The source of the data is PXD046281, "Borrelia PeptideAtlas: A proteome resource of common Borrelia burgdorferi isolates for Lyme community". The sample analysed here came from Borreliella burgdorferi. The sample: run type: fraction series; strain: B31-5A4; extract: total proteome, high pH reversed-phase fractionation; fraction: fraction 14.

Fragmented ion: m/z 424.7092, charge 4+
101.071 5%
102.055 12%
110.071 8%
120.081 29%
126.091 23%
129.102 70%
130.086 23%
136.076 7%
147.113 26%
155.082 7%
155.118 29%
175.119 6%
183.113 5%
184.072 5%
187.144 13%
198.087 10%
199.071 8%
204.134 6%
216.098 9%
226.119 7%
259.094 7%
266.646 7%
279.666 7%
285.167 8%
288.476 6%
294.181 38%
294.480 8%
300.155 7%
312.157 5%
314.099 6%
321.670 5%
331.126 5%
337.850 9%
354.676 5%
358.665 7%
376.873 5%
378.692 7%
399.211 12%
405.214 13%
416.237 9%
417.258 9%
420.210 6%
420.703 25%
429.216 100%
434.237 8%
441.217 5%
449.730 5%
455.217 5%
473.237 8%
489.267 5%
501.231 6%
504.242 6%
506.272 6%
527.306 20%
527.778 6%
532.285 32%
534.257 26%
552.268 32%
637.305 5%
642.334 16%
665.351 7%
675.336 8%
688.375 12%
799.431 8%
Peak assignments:
147.113,y1 +K
294.181,y2 +F
552.268,y4 +EE
665.351,y5 +L
441.217,b3 +[Acetyl]-RQN
285.167,b4²⁺ +K
399.211,b6²⁺ +NN
637.305,b10²⁺
129.102,y1-H2O
130.086,y1-NH3
405.214,y3-H2O
534.257,y4-H2O
420.210,parent-H2O⁴⁺
101.071,imm Q
102.055,imm E
120.081,imm F
Peptide candidates:
1) [Acetyl]-RQNKNNM[Oxidation]SLEEFK (prob. 99%)
Formula: C70H114N22O25S
Bonds covered: 8 of 12
Order not fixed by the main ion series: R1-N3, M7-S8